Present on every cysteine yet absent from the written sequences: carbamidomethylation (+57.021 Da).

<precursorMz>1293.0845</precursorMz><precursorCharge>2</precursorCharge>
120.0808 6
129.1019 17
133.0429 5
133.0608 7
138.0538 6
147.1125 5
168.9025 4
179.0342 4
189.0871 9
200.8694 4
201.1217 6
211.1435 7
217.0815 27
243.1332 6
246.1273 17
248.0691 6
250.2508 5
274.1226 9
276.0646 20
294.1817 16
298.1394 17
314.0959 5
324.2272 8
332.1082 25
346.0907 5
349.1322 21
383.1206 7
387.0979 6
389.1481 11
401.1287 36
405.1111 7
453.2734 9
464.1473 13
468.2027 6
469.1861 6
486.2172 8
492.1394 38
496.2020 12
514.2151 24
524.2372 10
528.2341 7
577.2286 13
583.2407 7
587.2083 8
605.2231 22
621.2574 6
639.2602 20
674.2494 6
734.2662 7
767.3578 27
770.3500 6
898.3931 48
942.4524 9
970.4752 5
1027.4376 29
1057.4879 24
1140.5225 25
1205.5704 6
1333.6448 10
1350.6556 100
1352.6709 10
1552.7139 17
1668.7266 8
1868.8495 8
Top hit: SEDCILSLDSDPLLEMKDDDFK
Probability correct: 99%
Other possibilities: none close
Modified residues: only the fixed ones
Theoretical neutral mass: 2584.1561 Da
Precursor error: -0.6 ppm
Neutral mass: 2584.154 Da
Stretches of unproven order: S1-E2, L6-D9, S10-D11, P12-L13
Fragment matches: 147.11 -> y(1); 294.18 -> y(2); 524.24 -> y(4); 639.26 -> y(5); 767.36 -> y(6); 898.39 -> y(7); 1027.44 -> y(8); 1140.52 -> y(9); 1350.66 -> y(11); 1552.71 -> y(13); 217.08 -> b(2); 332.11 -> b(3); 492.14 -> b(4); 605.22 -> b(5); 129.10 -> y(1)-H2O; 621.26 -> y(5)-H2O; 1333.64 -> y(11)-NH3; 314.10 -> b(3)-H2O; 587.21 -> b(5)-H2O; 189.09 -> a(2); 464.15 -> a(4); 577.23 -> a(5); 201.12 -> internal-LS; 211.14 -> internal-PL; 243.13 -> internal-LE; 246.13 -> internal-CI-CO; 248.07 -> internal-DC-CO; 274.12 -> internal-CI; 276.06 -> internal-DC; 324.23 -> internal-PLL; 389.15 -> internal-DCI; 453.27 -> internal-PLLE; 120.08 -> Imm-F; 133.04 -> Imm-C(cam)

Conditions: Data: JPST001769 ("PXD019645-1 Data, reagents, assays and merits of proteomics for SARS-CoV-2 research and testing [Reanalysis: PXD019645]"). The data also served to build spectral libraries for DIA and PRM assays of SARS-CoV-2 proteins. Proteolysis: trypsin. Acquisition instrument: Orbitrap Fusion Lumos.